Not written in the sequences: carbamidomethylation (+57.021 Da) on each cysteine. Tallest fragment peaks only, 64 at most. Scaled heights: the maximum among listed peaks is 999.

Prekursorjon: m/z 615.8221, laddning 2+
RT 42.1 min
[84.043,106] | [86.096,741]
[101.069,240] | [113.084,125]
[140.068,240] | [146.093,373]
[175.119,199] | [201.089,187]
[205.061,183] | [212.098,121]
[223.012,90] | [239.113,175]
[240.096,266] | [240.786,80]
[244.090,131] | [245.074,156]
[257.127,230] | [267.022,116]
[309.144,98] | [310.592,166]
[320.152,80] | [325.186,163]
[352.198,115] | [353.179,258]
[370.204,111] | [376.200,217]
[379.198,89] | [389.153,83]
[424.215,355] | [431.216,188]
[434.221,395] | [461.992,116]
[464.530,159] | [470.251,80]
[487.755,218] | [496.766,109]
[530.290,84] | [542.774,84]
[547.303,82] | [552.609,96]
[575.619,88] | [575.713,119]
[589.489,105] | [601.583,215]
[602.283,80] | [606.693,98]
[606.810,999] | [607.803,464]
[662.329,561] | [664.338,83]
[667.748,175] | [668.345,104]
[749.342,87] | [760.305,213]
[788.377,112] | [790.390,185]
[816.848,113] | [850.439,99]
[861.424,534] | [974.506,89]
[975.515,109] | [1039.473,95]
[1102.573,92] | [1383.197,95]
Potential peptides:
  QQIAQDIMQR (prob. 90%)
Error: +8.9 ppm
Share of listed intensity explained: 51%
Backbone bonds with an ion: 8 of 9
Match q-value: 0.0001
Order taken from the database: M8-Q9
What each peak is: [(606.81, "prec-H2O(2+)"), (86.10, "L/I immonium"), (662.33, "y5"), (861.42, "y7"), (434.22, "y3"), (424.22, "b4-NH3"), (240.10, "b2-NH3"), (353.18, "b3-NH3"), (257.13, "b2"), (487.76, "y8(2+)"), (175.12, "y1"), (431.22, "y7(2+)"), (790.39, "y6"), (239.11, "b2-H2O"), (352.20, "b3-H2O"), (370.20, "b3"), (975.52, "y8+i"), (1039.47, "b9-NH3"), (1102.57, "y9"), (974.51, "y8"), (542.77, "y9-H2O(2+)"), (547.30, "y4")]

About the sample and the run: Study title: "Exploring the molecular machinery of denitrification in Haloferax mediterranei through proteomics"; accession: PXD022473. The sample comes from Haloferax mediterranei ATCC 33500. Sample details: strain: R-4 (ATCC 33500); material: membrane fraction (detergent micelles); genotype: wild type; treatment: anaerobic with 50 mM nitrate (denitrifying); time: 6 days anaerobic incubation; medium: 20% salt water with 0.5% yeast extract; extract: Triton X-100 solubilised membrane proteins; method: reversed-phase peptide LC, positive ESI QTOF, Auto MS/MS. Digest: trypsin. Note that fragmentation was by CID.